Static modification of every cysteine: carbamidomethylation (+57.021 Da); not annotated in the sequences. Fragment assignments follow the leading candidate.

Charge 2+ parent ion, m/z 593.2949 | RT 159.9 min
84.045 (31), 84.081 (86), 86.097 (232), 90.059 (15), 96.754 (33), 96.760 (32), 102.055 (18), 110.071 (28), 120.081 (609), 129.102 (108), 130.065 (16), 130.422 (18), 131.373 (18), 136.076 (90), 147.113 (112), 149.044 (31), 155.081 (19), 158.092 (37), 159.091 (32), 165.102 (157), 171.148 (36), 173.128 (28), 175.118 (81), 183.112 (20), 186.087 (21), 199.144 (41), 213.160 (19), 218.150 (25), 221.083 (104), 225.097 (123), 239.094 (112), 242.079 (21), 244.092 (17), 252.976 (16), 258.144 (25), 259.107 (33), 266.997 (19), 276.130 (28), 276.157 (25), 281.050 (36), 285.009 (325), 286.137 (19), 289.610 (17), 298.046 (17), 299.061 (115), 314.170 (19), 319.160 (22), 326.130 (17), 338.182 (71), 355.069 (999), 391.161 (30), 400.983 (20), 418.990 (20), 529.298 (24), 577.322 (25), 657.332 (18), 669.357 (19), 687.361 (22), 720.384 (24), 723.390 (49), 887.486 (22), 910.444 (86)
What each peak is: 147.113: y1; 276.157: y2; 577.322: y5; 276.130: b2; 391.161: b3; 910.444: b8; 129.102: y1-H2O; 258.144: y2-H2O; 259.107: b2-NH3; 84.045: imm. E-H2O; 84.081: imm. K-NH3; 86.097: imm. L/I; 102.055: imm. E; 120.081: imm. F
ID: FQDAFTSIEK, very strong, 98%
Modifications: none | Chemical formula: C54H80N12O18 | Calculated monoisotopic mass: 1184.5714 Da | Precursor error: +3.3 ppm | Bond coverage: 5 of 9 | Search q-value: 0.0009 | Protein match: Delta(3,5)-Delta(2,4)-dienoyl-CoA isomerase, mitochondrial (TRIADDRAFT_34632, B3SER6)

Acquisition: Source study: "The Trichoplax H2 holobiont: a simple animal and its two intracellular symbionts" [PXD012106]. The sample originates from Trichoplax sp. H2. Experimental condition: material: whole animals. Digested with trypsin. The measurements used Q Exactive as the mass spectrometer and HCD for fragmentation.